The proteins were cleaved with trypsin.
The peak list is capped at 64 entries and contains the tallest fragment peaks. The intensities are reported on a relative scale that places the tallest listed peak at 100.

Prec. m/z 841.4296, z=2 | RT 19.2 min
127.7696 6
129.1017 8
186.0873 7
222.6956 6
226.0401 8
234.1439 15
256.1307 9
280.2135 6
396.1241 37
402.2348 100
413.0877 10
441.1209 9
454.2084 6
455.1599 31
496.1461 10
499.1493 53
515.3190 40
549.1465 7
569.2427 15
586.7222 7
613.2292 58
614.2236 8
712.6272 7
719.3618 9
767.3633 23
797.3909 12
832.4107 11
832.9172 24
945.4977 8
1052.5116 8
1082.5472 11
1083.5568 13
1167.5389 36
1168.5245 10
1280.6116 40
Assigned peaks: {"129.1017": "y1-H2O", "186.0873": "b2", "234.1439": "y2", "256.1307": "int(PAS)", "402.2348": "y4", "454.2084": "b5-H2O", "515.3190": "y5", "719.3618": "b7-H2O", "832.9172": "parent-NH3^2+", "1052.5116": "b10", "1082.5472": "y10", "1083.5568": "y10 isotope", "1167.5389": "b11", "1280.6116": "b12"}
Top hit: NANTAKHDTVDIPASK
P(correct): 90%
Precursor error: +0.9 ppm
Matched intensity: 49%
Cleavages seen: 6 of 15
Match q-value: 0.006